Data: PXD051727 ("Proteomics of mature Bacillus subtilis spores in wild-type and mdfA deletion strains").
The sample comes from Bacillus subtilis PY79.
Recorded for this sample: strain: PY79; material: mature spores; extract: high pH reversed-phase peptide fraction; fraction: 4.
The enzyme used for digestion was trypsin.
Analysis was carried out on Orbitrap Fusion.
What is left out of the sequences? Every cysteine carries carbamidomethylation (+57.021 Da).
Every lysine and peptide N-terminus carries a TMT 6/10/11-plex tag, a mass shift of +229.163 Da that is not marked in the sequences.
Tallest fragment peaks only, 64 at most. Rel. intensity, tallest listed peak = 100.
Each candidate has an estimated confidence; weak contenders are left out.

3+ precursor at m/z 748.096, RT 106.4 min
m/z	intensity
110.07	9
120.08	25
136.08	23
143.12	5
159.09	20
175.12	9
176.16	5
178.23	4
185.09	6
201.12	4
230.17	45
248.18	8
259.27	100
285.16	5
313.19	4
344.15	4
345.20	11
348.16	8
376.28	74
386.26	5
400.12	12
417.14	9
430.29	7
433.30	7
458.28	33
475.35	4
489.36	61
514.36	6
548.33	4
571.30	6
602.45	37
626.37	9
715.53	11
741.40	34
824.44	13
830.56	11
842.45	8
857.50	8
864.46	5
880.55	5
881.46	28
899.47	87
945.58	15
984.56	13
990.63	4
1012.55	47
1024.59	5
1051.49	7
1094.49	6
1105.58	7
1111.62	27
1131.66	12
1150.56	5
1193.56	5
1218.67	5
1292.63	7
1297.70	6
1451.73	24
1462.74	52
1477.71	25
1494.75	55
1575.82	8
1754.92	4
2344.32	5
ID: DIPADTGIVWDDILLK, 99%
Modified residues: only the fixed ones
Calculated mass: 2241.2662 Da
Share of listed intensity explained: 56%
Bonds covered: 14 of 15
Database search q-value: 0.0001
Protein's organism: Bacillus subtilis
Observed mass: 2241.266 Da
Fragment assignments: 159.09 = immonium W; 230.17 = cleaved tag; 344.15 = int. DDI; 345.20 = b1; 376.28 = y1; 417.14 = int. WDD; 430.29 = a2; 458.28 = b2; 489.36 = y2; 602.45 = y3; 626.37 = b4; 715.53 = y4; 741.40 = b5; 824.44 = b6-H2O; 830.56 = y5; 842.45 = b6; 881.46 = b7-H2O; 899.47 = b7; 945.58 = y6; 984.56 = a8; 1012.55 = b8; 1111.62 = b9; 1131.66 = y7; 1297.70 = b10